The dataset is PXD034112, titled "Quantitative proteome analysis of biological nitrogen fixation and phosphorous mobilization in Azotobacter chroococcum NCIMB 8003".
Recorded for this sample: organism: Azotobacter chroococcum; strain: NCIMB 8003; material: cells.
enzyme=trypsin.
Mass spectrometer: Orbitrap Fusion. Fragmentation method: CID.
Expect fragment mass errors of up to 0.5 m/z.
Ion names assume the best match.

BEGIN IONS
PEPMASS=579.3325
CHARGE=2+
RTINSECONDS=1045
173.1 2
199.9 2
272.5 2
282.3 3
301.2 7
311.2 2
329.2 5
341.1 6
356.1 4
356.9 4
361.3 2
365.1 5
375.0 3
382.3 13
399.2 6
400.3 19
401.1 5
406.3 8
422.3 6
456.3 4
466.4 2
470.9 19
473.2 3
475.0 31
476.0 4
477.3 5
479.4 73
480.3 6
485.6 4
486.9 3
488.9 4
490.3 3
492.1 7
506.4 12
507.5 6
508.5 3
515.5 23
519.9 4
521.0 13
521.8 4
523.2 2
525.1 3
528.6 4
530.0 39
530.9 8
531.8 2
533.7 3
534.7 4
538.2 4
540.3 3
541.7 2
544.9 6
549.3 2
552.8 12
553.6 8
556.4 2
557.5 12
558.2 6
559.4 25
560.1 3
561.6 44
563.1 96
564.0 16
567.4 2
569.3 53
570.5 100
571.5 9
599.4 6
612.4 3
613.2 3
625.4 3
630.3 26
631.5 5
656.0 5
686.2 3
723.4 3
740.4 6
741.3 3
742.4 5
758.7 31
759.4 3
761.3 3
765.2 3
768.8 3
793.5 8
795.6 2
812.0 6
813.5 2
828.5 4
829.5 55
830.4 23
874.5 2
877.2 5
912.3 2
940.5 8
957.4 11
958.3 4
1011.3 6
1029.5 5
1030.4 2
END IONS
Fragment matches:
a2: 173.1
a3: 301.2
b3-H2O: 311.2
b3: 329.2
b4-H2O: 382.3
b4: 400.3
y9++: 479.4
b10++: 506.4
y10-H2O++: 521.0
y10++: 530.0
y5: 559.4
p-H2O++: 570.5
b6: 599.4
y6: 630.3
y6 iso1: 631.5
y7: 758.7
b8: 793.5
y8: 829.5
y8 iso1: 830.4
b9: 940.5
y9: 957.4
y9 iso1: 958.3
Shortlist:
- VTKAQAGHFAK - 0.99
Formula: C52H84N16O14
Error: +13.1 ppm
Share of listed intensity explained: 46%
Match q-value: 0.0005
Neutral mass: 1156.650 Da
Residues whose order the peaks leave open: G7-H8